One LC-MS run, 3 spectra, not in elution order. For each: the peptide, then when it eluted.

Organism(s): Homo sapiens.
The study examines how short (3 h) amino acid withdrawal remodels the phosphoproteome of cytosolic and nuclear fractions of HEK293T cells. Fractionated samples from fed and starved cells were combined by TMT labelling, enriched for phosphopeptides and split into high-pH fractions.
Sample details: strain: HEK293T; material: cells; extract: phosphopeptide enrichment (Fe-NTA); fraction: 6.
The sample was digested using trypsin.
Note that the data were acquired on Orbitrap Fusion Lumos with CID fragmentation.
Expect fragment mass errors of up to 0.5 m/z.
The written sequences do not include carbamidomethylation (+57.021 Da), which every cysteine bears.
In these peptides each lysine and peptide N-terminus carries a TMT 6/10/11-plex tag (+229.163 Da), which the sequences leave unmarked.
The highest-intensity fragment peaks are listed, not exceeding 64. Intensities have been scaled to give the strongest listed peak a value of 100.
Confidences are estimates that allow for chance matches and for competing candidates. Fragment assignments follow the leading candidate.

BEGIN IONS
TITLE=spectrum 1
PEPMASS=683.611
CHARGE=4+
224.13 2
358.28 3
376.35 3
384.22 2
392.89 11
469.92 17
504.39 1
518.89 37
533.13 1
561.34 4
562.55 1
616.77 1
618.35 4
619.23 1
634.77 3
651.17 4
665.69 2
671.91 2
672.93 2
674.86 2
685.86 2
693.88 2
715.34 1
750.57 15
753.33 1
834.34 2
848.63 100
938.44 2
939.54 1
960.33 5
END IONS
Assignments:
y1 +K	376.35
y3 +GQ	561.34
y4 +G	618.35
y8^2	518.89
b13^2	750.57
b15^2 +PV	848.63
y6-H3PO4^2	392.89
y8-H3PO4^2	469.92
b18-H3PO4^2	960.33
y4 13C	619.23
Call: PLGAAPQAEHQGLPVPGS[+79.9663]PGGQK
Posterior probability: 99%
Other possibilities: nothing close
RT: 55.4 min

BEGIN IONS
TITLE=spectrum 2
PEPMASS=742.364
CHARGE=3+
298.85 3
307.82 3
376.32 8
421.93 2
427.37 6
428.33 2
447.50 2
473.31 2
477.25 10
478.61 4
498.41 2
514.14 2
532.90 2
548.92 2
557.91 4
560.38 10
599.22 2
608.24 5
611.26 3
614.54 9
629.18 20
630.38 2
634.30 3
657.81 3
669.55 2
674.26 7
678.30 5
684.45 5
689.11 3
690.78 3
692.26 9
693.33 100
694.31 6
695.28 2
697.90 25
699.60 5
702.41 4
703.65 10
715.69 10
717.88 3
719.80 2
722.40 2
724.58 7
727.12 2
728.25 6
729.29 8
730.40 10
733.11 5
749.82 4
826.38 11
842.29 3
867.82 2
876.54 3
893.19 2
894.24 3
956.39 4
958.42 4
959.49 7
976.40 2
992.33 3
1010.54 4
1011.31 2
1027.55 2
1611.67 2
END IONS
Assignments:
y1 +K	376.32
y2 +T	477.25
y3 +H	614.54
y3^2	307.82
y4 +D	729.29
y6 +NL	956.39
y7 +A	1027.55
y8^2 +S	557.91
y10^2 +VT	657.81
b2 +EN	473.31
b3 +S	560.38
b4 +S[+79.9663]	727.12
b11^2	692.26
b13 +LD	1611.67
y11-NH3^2	693.33
b4-H3PO4	629.18
b14-H3PO4^2	826.38
b15-H3PO4^2	876.54
b4-H3PO4 13C	630.38
Call: ENSS[+79.9663]PSVTSANLDHTK
Posterior probability: 90%
Other possibilities: nothing close
RT: 19.8 min

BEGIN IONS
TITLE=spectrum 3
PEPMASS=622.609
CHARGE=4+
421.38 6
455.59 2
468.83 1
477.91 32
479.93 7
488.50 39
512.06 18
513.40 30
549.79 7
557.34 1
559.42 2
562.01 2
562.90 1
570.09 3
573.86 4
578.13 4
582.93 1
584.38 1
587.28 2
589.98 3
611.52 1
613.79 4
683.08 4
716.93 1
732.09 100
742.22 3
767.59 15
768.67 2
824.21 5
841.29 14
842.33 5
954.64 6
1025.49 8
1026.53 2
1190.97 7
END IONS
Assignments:
y4^2	479.93
y8^2	732.09
y8^3	488.50
y9^2 +A	767.59
y9^3	512.06
y10^3 +I	549.79
b3 +PQD	570.09
b5 +GD	742.22
b6 +V	841.29
b7 +I	954.64
b7^2	477.91
b8 +A	1025.49
b8^2	513.40
b9^2 +P	562.01
y6-H3PO4^2	578.13
y8-H3PO4^2	683.08
b6 13C	842.33
b8 13C	1026.53
Call: PQDGDVIAPLIT[+79.9663]PQKK
Posterior probability: 99%
Other possibilities: nothing close
RT: 71.2 min